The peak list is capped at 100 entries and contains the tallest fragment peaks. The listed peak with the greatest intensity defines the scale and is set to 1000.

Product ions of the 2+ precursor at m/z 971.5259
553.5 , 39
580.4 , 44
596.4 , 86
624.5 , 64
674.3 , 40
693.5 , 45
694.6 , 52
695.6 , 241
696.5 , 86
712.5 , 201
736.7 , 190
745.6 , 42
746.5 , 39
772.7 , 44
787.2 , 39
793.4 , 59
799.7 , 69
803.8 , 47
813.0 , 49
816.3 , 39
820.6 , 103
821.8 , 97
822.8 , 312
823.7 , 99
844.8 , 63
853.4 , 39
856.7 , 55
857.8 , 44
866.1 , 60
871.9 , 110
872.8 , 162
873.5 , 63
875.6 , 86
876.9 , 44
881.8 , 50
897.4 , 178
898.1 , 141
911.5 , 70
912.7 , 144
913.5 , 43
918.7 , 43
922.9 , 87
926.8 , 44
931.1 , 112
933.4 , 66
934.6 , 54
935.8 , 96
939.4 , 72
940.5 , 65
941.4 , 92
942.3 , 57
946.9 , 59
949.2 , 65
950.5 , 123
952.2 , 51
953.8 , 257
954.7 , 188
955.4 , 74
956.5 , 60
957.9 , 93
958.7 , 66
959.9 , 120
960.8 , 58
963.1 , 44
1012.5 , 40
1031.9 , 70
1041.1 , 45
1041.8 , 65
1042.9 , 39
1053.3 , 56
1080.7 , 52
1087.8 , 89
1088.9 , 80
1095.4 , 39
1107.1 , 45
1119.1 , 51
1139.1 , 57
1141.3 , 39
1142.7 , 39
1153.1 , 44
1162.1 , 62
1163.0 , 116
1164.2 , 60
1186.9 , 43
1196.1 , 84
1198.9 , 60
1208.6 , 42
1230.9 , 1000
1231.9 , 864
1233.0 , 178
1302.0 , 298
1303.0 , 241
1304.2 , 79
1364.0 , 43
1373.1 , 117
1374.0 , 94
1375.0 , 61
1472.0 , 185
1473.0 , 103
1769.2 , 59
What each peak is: 580.4 -> y4, 693.5 -> y5, 1230.9 -> y10, 1302.0 -> y11, 1373.1 -> y12, 712.5 -> b8, 553.5 -> b6-NH3, 624.5 -> b7-NH3, 694.6 -> b8-H2O, 695.6 -> b8-NH3, 696.5 -> b8-NH3 M+1, 1231.9 -> y10 M+1, 1303.0 -> y11 M+1, 1374.0 -> y12 M+1
Match: GVVENAAAPAQQIIELYR
Confidence: good
Modified residues: none | Formula: C86H140N24O27 | Error: +2.7 ppm | Matched intensity: 33% | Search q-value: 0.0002 | Stretches of unproven order: G1-A6, P9-I13, E15-R18

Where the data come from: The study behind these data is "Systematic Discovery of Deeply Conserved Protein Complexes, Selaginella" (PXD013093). Taxonomy: Selaginella moellendorffii. Recorded for this sample: run type: fraction series; material: green tissue; extract: native protein extract, size exclusion chromatography; fraction: SEC fraction 05. Digestion enzyme: trypsin. Instrument = Orbitrap Fusion Lumos. Expect fragment mass errors of up to 0.5 m/z.